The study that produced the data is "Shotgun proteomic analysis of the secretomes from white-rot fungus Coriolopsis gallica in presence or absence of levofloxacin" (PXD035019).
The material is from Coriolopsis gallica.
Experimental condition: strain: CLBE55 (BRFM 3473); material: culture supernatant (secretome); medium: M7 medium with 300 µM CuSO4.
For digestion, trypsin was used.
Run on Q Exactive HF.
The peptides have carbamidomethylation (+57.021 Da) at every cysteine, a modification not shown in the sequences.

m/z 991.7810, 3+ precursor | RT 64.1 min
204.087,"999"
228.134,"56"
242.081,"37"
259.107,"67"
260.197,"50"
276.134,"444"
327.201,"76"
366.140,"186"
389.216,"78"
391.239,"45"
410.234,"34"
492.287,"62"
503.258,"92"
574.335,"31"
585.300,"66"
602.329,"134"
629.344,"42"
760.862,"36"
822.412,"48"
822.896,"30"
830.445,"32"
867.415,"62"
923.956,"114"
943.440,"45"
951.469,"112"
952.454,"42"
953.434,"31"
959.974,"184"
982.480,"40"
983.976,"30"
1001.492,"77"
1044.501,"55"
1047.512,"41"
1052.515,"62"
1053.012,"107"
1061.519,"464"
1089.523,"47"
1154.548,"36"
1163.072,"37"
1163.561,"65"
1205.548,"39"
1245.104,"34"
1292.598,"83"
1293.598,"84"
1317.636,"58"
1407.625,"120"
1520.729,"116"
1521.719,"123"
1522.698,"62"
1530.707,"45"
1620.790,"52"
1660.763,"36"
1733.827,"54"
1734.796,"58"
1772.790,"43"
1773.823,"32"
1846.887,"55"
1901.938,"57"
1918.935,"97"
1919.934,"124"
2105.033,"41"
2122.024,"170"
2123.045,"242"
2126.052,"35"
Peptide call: FQLNVIDNMTNHTMLK plus an N-glycan of composition HexNAc2Hex4 (+1054.370 Da), site not determined (0.90)
Precursor neutral mass: 2972.321 Da
Peak identities: HexNAc (204.087); internal LN (228.134); b2-NH3 (259.107); y2 (260.197); b2 (276.134); internal LNV (327.201); HexHexNAc (366.140); b3 (389.216); y3 (391.239); y4 (492.287); b4 (503.258); a5 (574.335); b5-NH3 (585.300); b5 (602.329); y5 (629.344); y14^2 (822.412); b7 (830.445); Y0^2 (959.974); Y1^2 (1061.519); y9 (1089.523); Y2^2 (1163.072); Y2^2 M+1 (1163.561); y11 (1317.636); y13 (1530.707); Y0 (1918.935); Y0 M+1 (1919.934); Y1 (2122.024); Y1 M+1 (2123.045)